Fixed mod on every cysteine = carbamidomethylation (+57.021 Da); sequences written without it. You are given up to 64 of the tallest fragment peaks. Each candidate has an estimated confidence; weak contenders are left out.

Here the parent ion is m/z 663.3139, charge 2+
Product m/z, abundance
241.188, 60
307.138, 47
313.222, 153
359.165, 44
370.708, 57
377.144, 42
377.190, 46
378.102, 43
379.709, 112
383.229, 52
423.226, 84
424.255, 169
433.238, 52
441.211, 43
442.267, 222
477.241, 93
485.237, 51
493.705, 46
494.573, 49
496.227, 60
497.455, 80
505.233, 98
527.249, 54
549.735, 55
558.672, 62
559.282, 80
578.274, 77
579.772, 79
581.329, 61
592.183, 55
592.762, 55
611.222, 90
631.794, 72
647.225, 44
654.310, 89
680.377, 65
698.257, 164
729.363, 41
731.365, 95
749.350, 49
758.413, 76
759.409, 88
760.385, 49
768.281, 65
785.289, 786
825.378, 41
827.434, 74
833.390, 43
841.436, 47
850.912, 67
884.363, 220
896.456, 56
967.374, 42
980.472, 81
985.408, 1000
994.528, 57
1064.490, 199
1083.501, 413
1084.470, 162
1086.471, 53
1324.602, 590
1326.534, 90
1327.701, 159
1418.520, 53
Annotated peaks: y2 +CK = 307.138 | y5 +GSC = 611.222 | y6 +S = 698.257 | y7 +S = 785.289 | y8 +V = 884.363 | y9 +T = 985.408 | y10 +V = 1084.470 | b5 = 442.267 | b5-H2O = 424.255 | b10-H2O = 841.436 | prec-H2O++ = 654.310
Putative peptide: GAIVTVSSGSCCK, probability 0.99
Theoretical neutral mass: 1324.6115 Da; Matched intensity: 40%; Protein match: Inactive hydroxysteroid dehydrogenase-like protein 1 (Hsdl1, Q8BTX9); Organism: Mus musculus; Neutral mass: 1324.613 Da; Residues the ladder does not order: G1-I3, G9-C11, C12-K13

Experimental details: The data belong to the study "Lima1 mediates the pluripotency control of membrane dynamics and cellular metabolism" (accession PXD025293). Organism: Mus musculus. Sample conditions: treatment: proximity-dependent biotinylation of Lima1 interactors; extract: anti-biotin antibody enrichment of biotinylated peptides. Proteolytic enzyme: trypsin. Mass spectrometer used: timsTOF Pro. Note that fragments of known charge are reported as if singly charged.